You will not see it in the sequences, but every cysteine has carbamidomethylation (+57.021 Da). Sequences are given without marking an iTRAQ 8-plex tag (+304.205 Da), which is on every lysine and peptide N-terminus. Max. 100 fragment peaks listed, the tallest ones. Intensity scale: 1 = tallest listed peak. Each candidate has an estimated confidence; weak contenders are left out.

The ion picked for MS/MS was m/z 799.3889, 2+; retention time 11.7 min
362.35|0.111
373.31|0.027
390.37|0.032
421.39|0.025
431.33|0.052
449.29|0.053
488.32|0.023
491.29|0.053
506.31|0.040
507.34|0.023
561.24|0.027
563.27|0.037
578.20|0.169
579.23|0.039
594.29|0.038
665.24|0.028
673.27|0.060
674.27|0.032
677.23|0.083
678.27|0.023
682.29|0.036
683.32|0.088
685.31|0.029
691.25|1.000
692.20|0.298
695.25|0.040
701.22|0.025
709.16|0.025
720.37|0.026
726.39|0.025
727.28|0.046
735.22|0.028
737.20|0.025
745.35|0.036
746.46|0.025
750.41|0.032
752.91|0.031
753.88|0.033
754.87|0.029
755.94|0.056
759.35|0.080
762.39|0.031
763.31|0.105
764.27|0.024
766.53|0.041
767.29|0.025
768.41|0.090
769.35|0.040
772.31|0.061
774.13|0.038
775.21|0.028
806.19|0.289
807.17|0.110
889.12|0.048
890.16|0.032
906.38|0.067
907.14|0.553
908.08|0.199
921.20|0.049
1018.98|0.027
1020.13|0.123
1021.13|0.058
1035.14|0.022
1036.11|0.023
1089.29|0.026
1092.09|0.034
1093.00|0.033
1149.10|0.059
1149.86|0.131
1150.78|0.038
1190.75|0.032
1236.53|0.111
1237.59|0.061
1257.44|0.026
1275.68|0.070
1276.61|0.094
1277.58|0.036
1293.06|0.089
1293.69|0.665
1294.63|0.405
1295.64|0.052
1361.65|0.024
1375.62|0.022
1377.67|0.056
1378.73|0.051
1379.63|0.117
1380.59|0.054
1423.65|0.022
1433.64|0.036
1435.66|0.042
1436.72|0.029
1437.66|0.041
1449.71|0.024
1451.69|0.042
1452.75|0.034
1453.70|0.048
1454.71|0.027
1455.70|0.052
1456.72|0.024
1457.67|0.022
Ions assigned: 491.29 y4; 578.20 y5 +S; 691.25 y6 +I; 806.19 y7 +D; 1236.53 y12; 362.35 b1 +G; 449.29 b2 +S; 506.31 b3 +G; 563.27 b4 +G; 677.23 b5 +N; 907.14 b7 +DD; 1020.13 b8 +I; 1423.65 b12; 673.27 y6-H2O; 488.32 b3-H2O; 579.23 y5 M+1; 678.27 b5 M+1; 692.20 y6 M+1; 807.17 y7 M+1; 908.08 b7 M+1; 1021.13 b8 M+1; 1237.59 y12 M+1
Match: GSGGNDDISTSQR [very high, 99%]
PTMs: only the fixed ones | Error: -0.9 ppm | Bond coverage: 10 of 12 | Residues whose order the peaks leave open: T10-Q12

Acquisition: Sampled organism(s): Rattus rattus. Protein cleavage by trypsin. Acquisition: CID on LTQ Orbitrap Velos. Fragment m/z values are accurate only to about 0.5.